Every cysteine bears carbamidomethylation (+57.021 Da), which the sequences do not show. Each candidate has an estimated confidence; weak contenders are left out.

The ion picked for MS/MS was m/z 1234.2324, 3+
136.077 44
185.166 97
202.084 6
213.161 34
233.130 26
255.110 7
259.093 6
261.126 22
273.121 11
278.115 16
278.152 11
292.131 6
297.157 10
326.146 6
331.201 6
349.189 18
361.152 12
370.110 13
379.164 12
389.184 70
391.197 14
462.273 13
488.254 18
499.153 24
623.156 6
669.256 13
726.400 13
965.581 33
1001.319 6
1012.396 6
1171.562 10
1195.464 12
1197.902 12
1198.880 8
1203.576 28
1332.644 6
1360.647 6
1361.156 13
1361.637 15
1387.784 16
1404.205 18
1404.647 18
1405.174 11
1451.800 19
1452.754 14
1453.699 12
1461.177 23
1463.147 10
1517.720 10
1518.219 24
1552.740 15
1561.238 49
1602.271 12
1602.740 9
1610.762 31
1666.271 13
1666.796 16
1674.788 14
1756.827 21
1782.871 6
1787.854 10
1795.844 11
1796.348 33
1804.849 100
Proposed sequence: no peptide assigned

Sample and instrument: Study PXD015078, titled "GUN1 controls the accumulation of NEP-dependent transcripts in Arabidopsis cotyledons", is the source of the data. The sample originates from Arabidopsis thaliana. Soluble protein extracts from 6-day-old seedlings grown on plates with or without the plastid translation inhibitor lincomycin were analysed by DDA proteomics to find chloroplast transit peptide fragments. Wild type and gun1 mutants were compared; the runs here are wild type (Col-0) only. Protease: trypsin. Instrument: Q Exactive.